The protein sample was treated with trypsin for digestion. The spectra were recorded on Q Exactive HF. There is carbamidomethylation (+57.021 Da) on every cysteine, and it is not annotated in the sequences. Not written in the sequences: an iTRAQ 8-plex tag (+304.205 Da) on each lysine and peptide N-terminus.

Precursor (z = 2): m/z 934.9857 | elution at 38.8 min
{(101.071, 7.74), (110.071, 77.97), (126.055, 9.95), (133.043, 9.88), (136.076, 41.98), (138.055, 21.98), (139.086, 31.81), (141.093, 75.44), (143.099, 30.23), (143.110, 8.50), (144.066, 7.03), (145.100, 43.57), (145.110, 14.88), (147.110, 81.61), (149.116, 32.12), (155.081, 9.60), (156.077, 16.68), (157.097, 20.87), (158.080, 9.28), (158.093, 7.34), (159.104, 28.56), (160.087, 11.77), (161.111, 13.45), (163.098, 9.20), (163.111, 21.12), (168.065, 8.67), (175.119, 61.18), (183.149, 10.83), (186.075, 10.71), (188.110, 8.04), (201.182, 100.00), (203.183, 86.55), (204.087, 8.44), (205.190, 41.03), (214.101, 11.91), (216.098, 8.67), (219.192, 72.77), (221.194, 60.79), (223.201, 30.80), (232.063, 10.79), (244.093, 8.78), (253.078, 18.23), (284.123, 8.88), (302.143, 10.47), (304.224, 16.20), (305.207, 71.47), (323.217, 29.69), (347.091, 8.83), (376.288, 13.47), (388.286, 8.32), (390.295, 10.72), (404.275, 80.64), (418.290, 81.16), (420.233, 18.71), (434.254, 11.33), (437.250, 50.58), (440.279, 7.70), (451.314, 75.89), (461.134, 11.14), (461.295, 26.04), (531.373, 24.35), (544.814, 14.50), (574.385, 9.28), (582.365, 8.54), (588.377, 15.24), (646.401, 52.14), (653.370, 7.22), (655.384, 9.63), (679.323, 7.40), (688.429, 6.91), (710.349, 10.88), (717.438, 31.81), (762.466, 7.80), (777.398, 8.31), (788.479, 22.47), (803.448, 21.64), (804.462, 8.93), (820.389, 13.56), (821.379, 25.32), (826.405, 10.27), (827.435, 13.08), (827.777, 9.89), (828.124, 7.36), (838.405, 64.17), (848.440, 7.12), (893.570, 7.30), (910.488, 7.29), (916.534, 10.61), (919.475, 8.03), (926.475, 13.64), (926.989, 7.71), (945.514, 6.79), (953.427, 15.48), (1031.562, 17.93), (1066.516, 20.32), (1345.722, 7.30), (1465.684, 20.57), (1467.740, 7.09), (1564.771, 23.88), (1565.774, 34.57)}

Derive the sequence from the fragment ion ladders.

A neutral mass of 1867.957 Da follows from the precursor at m/z 934.9857 with charge 2+.

From the C-terminus, the y series, with water plus one proton (19.018) as its origin:
y1 175.119: +156.101 = R
y3 437.250: +262.131 = a gap, perhaps V + Y
y(n) 710.349: +273.099 = a gap, perhaps C(+57.02) + L/I, or S + W
y(n) 838.405: +128.056 = Q
y(n) 953.427: +115.022 = D
y(n) 1066.516: +113.089 = L/I
y(n) 1465.684: +399.168 = a gap that this step does not resolve
Spacing between the final y ion and MH+: 403.28 = V with the terminal +304.21

Here is the b series, read from the N-terminus and starting from a proton (1.007):
b1 404.275: +403.268 = V with the terminal +304.21
b2 461.295: +57.020 = G
b3 574.385: +113.090 = L/I
b4 688.429: +114.044 = N
b5 803.448: +115.019 = D
b6 916.534: +113.086 = L/I
b7 1031.562: +115.028 = D

Partial sequence: VGLNDLDQ<273.099><262.131>R. I and L are not distinguished.

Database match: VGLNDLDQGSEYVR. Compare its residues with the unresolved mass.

GSE weighs 273.096, for the gap of 273.099.
YV weighs 262.132, for the gap of 262.131.
The whole peptide comes to 1867.958 Da, against 1867.957 measured.

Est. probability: 99%
Ions assigned:
101.071,immonium Q
136.076,immonium Y
158.093,y1-17
175.119,y1
376.288,a1
404.275,b1
437.250,y3
461.295,b2
574.385,b3
688.429,b4
710.349,y6
803.448,b5
820.389,y7-18
821.379,y7-17
838.405,y7
916.534,b6
926.475,parent-17^2
953.427,y8
1031.562,b7
1066.516,y9
1465.684,y13